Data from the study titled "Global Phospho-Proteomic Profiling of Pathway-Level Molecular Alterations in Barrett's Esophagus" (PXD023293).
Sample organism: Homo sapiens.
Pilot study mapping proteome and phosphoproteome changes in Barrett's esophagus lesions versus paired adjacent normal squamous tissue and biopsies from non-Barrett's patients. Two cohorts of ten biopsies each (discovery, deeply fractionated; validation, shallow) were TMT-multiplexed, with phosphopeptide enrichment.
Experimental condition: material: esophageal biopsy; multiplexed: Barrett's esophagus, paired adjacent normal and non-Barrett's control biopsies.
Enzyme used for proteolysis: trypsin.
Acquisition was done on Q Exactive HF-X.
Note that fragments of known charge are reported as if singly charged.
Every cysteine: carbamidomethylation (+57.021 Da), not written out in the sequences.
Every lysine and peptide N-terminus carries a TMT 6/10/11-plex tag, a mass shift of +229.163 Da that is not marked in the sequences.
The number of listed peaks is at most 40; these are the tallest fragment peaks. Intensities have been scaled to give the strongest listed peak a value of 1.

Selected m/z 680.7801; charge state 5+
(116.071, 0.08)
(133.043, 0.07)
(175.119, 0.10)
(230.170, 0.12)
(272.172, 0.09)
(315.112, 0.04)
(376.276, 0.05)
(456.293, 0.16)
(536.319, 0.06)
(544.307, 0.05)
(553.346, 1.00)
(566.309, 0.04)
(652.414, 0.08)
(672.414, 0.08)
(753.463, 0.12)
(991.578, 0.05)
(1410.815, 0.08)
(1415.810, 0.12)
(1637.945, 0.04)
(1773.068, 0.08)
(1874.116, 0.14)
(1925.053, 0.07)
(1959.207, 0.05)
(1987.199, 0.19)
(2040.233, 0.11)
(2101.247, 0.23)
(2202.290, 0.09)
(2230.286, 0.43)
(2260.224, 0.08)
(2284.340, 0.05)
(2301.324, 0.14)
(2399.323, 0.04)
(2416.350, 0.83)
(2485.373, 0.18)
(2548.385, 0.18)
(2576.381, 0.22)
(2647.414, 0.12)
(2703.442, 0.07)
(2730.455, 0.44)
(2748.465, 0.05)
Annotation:
y1	175.119
y4	456.293
y5	553.346
y6	652.414
y7	753.463
b4	672.414
b6	991.578
b10	1415.810
b11	1773.068
b12	1874.116
b13	1987.199
b14	2101.247
b15	2230.286
b16	2301.324
b17	2416.350
b18	2576.381
b19	2647.414
b20	2748.465
y5-NH3	536.319
y21-NH3	2548.385
b17-NH3	2399.323
b20-H2O	2730.455
a13	1959.207
a15	2202.290
immonium C(cam)	133.043
intact tag	230.170
Peptide call: VTLEYRPVIDKTLNEADCATVPPAIR [99%]
Mods: only the fixed ones
Calculated monoisotopic mass: 3398.8638 Da
Precursor mass error: +0.1 ppm
Cleavages seen: 16 of 25
From protein: Succinate dehydrogenase [ubiquinone] flavoprotein subunit, mitochondrial (SDHA, P31040)
Residues: 637-662
Taxon: Homo sapiens
Residues whose order the peaks leave open: V1-E4, Y5-R6, P7-D10, P23-I25